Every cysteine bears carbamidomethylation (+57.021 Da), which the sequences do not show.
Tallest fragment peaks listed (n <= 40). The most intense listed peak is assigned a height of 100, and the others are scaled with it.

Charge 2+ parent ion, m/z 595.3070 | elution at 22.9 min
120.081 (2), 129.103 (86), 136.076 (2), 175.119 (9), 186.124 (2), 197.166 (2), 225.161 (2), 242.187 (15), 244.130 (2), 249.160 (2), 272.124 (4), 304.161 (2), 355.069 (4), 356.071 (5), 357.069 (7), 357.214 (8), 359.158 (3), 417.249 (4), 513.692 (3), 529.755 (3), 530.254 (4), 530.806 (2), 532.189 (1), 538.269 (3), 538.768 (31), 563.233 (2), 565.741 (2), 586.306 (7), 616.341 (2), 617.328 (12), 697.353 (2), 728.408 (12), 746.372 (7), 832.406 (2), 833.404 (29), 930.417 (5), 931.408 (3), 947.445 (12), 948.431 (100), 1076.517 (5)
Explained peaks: 175.119 y1+ | 225.161 b2-NH3+ | 242.187 b2+ | 244.130 int KD | 304.161 y2+ | 357.214 b3+ | 417.249 y3+ | 529.755 y9-H2O++ | 530.254 y9-NH3++ | 538.768 y9++ | 586.306 p-H2O++ | 617.328 y5+ | 746.372 y6+ | 833.404 y7+ | 930.417 y8-H2O+ | 931.408 y8-NH3+ | 948.431 y8+ | 1076.517 y9+
Interpretation: LKDSEAELQ(+0.98)R
Posterior probability: 99%
Modified residues: deamidation on Q9; Chemical formula: C49H84N14O20; Error: +0.7 ppm; Matched intensity: 61%; Protein match: Septin-7 (SEPTIN7, Q16181); Location: 372-381; Observed mass: 1188.599 Da; Residues the ladder does not order: A6-E7

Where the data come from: In terms of species, the sample is from Homo sapiens. Digestion protease: trypsin. Fragment ions were generated by HCD.